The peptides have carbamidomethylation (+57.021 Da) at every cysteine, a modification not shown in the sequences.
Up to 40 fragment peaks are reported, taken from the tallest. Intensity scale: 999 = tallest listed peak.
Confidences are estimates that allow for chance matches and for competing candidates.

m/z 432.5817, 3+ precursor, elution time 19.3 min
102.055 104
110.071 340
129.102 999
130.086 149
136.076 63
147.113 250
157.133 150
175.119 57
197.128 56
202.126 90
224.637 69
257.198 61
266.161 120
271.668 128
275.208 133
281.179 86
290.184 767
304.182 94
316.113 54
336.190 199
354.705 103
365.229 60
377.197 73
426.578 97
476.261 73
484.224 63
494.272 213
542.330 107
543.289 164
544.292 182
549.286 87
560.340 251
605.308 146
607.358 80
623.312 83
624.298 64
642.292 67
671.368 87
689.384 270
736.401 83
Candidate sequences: {"HKVEIEEGVKK": "confident"}
PTMs: none
Molecular formula: C57H98N16O18
Calculated mass: 1294.7245 Da
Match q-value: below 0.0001
Species: Prevotella intermedia
Precursor neutral mass: 1294.723 Da
Residues the ladder does not order: H1-K2, E7-V9
Ion assignments: 102.055 imm. E, 110.071 imm. H, 129.102 y1-H2O, 130.086 y1-NH3, 147.113 y1, 257.198 y2-H2O, 266.161 b2, 271.668 y5-H2O 2+, 275.208 y2, 304.182 b5 2+, 316.113 int. EEG, 336.190 y6-H2O 2+, 365.229 b3, 426.578 parent-H2O 3+, 476.261 b4-H2O, 494.272 b4, 542.330 y5-H2O, 560.340 y5, 607.358 b5, 671.368 y6-H2O, 689.384 y6, 736.401 b6

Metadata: Sampled organism(s): Prevotella intermedia ATCC 25611 = DSM 20706. Recorded for this sample: strain: ATCC 25611. The peptides result from digestion with trypsin. The spectra were recorded on Orbitrap Fusion Lumos.